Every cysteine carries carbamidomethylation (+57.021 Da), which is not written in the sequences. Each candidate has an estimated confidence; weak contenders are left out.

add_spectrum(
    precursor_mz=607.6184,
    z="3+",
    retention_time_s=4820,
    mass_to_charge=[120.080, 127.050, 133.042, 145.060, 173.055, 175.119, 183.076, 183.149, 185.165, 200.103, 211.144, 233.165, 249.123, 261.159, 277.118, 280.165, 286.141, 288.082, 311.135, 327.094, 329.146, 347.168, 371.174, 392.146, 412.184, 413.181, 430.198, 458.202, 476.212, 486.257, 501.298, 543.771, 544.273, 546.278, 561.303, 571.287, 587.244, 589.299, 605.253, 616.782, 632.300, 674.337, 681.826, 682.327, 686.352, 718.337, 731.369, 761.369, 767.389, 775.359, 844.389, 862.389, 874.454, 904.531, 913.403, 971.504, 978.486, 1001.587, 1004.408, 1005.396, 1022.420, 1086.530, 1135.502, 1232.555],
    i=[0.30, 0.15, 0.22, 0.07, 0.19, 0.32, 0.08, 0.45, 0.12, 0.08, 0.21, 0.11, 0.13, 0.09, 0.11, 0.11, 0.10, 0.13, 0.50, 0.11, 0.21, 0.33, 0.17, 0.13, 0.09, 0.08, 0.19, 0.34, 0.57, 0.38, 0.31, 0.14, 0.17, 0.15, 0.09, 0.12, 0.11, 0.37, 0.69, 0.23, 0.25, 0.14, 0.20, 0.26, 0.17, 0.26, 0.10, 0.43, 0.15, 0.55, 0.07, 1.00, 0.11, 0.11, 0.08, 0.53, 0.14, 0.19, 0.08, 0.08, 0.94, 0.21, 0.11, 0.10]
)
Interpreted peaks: 120.080 = imm F | 127.050 = int. SG-H2O | 133.042 = imm C(cam) | 145.060 = int. SG | 173.055 = int. GD | 175.119 = y1 | 183.076 = b2-H2O | 183.149 = int. LP-CO | 200.103 = int. AQ | 211.144 = int. LP | 233.165 = int. FL-CO | 261.159 = int. FL | 311.135 = b3-H2O | 329.146 = b3 | 347.168 = y3 | 371.174 = int. PIC | 458.202 = b4-H2O | 476.212 = b4 | 561.303 = a5 | 571.287 = b5-H2O | 587.244 = y5-H2O | 589.299 = b5 | 605.253 = y5 | 616.782 = y11²⁺ | 686.352 = b6 | 718.337 = y6 | 775.359 = y7 | 862.389 = y8 | 1004.408 = y9-H2O | 1005.396 = y9-NH3 | 1022.420 = y9 | 1135.502 = y10 | 1232.555 = y11
Candidate peptides:
1. EAQFLPICSGLEEGDR (confidence 90%)
Mods: only the fixed ones
Calculated mass: 1819.8411 Da
Matched intensity: 63%
Bonds covered: 11 of 15
From protein: PDI family protein (TGME49_232410, A0A125YMM3)
Species: Toxoplasma gondii
Neutral mass: 1819.833 Da
Probable co-eluting peptide: APEIQIDPNLVQEAER (3+), giving 632.300 = y5 | 731.369 = y6 | 767.389 = b7 | 978.486 = b9

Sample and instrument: The sample derives from Toxoplasma gondii ME49. The proteins had been digested by trypsin. Acquisition instrument: Orbitrap Eclipse.